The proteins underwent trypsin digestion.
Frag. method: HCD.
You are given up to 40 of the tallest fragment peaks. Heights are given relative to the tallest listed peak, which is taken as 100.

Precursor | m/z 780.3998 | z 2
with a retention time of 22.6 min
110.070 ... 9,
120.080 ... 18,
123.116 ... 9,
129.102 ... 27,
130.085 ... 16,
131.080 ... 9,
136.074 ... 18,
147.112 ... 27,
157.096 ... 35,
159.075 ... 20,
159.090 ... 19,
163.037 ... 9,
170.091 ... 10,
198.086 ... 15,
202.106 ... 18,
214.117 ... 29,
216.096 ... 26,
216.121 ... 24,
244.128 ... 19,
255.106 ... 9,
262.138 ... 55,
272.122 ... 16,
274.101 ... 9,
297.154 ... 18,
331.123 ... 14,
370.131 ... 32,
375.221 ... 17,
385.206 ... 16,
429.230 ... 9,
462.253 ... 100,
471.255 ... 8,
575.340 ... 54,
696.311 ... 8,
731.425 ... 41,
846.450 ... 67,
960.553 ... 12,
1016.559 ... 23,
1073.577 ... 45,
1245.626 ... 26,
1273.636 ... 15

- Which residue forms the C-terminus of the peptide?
  K, lysine.

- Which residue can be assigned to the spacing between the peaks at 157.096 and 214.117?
  Here the gap is 57.021, a match for glycine (G) with its residue mass of 57.021.

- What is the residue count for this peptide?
  Residue count: 17.

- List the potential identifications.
  VGGTGDGGIDGVISLDK (confident)

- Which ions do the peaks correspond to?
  {"a2": 129.10, "y1-NH3": 130.09, "internal-GT-CO": 131.08, "y1": 147.11, "b2": 157.10, "internal-GT": 159.08, "internal-GGT-H2O": 198.09, "b3": 214.12, "internal-GGT": 216.10, "y2-H2O": 244.13, "y2": 262.14, "internal-DGV": 272.12, "internal-TGD": 274.10, "b4-H2O": 297.15, "internal-GTGD": 331.12, "y3": 375.22, "internal-IDGV": 385.21, "internal-ISLD": 429.23, "y4": 462.25, "y5": 575.34, "y7": 731.43, "y8": 846.45, "y10": 1016.56, "y11": 1073.58, "y13": 1245.63}